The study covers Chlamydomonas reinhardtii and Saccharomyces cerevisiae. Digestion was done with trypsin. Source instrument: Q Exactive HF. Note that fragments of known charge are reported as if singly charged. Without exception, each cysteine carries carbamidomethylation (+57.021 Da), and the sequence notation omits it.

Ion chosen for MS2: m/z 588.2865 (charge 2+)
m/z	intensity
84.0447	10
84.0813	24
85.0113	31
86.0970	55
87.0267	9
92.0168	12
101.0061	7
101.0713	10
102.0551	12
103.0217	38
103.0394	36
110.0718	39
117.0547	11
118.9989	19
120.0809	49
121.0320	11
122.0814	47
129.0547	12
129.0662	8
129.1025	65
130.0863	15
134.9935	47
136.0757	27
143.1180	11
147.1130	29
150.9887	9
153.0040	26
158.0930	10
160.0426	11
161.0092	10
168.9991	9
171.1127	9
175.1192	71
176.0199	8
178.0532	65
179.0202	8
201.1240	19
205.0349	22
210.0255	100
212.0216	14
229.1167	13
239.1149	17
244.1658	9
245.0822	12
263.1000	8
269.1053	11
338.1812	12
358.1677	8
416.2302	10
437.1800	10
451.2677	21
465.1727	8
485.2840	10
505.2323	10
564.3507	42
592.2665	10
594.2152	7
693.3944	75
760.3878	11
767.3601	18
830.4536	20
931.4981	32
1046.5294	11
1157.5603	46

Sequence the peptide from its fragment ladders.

From precursor m/z 588.2865 and charge 2+, the neutral mass comes to 1174.558 Da.

y-ion ladder, read starting at the C-terminus, from H2O plus a proton (19.018):
y1 175.1192: +156.1014 = R
y2 338.1812: +163.0620 = Y
y3 451.2677: +113.0865 = L/I
y4 564.3507: +113.0830 = L/I
y5 693.3944: +129.0437 = E
y6 830.4536: +137.0592 = H
y7 931.4981: +101.0445 = T
y8 1046.5294: +115.0313 = D
Last y ion to MH+: 129.04 = E

The peptide comes out as EDTHELLYR, calculated mass 1174.562 Da. The masses do not tell L from I, so that choice is not read from the ladders.

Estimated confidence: confident
Peak annotations: y1 at 175.1192 | y2 at 338.1812 | y3 at 451.2677 | y4 at 564.3507 | y5 at 693.3944 | y6 at 830.4536 | y7 at 931.4981 | y8 at 1046.5294 | y1-NH3 at 158.0930 | b4-H2O at 465.1727 | b5-H2O at 594.2152 | a1 at 102.0551 | imm(E-H2O) at 84.0447 | imm(L/I) at 86.0970 | imm(H) at 110.0718 | imm(Y) at 136.0757